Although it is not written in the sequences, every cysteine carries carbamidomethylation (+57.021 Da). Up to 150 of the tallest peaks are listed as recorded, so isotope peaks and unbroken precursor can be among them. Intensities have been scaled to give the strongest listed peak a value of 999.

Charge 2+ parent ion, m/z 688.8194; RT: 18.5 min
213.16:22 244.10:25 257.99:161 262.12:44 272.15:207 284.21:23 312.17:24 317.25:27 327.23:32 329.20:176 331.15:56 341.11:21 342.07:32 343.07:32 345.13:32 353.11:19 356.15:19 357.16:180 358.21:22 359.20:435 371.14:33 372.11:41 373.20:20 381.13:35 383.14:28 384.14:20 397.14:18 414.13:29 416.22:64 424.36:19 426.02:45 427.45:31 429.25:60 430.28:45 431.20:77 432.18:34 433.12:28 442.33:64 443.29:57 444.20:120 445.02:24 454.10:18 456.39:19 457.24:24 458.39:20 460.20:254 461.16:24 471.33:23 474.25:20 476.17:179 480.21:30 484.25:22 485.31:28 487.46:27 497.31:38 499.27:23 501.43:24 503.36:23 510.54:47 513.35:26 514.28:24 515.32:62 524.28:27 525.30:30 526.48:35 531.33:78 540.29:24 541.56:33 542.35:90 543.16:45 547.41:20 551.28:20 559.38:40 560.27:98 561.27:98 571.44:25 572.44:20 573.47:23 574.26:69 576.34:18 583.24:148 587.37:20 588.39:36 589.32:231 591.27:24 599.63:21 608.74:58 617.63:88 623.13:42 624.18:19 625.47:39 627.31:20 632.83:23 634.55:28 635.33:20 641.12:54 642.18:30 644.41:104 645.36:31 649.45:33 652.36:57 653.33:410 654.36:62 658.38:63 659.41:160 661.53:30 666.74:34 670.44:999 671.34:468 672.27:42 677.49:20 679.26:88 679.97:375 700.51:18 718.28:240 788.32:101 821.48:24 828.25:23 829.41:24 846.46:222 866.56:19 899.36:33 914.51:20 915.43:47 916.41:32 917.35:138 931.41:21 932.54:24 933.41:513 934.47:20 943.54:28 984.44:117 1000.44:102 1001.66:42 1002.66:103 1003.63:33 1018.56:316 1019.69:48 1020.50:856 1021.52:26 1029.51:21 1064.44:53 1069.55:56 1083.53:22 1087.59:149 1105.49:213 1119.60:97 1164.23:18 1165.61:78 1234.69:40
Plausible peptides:
* AADVSSQEETSPR, almost certain, 99%
Modified residues: none
Mass error: +2.0 ppm
Intensity explained: 50%
Backbone bonds with an ion: 10 of 12
Cleavage: one end was not made by the enzyme
Order not shown by the fragments: A2-D3, P12-R13
Peaks accounted for: 272.15 y2+, 359.20 y3+, 460.20 y4+, 589.32 y5+, 718.28 y6+, 846.46 y7+, 933.41 y8+, 1020.50 y9+, 1119.60 y10+, 560.27 y10++, 653.33 y12++, 257.99 b3+, 357.16 b4+, 444.20 b5+, 659.41 b7+, 788.32 b8+, 917.35 b9+, 1018.56 b10+, 1105.49 b11+, 829.41 y7-NH3+, 915.43 y8-H2O+, 644.41 y12-H2O++, 899.36 b9-H2O+, 1000.44 b10-H2O+, 329.20 a4+, 416.22 a5+, 679.97 precursor-H2O++, 358.21 b4+ isotope, 445.02 b5+ isotope, 461.16 y4+ isotope, 934.47 y8+ isotope, 1019.69 b10+ isotope, 1021.52 y9+ isotope

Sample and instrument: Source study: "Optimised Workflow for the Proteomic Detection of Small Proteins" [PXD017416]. The sample was sourced from Bacillus subtilis subsp. subtilis str. 168. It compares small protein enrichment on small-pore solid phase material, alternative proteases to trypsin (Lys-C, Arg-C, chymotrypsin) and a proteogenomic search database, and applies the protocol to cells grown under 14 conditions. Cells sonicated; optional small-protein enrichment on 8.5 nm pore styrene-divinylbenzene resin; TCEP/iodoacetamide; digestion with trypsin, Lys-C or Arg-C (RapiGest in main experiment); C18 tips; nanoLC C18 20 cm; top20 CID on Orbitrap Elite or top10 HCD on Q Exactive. Recorded for this sample: strain: 168 trp+; material: cells; extract: trypsin digest; method: LTQ Orbitrap Elite, CID. The proteins were cleaved with trypsin. Fragmentation: CID. Fragment masses are of low resolution, good to about 0.5 m/z.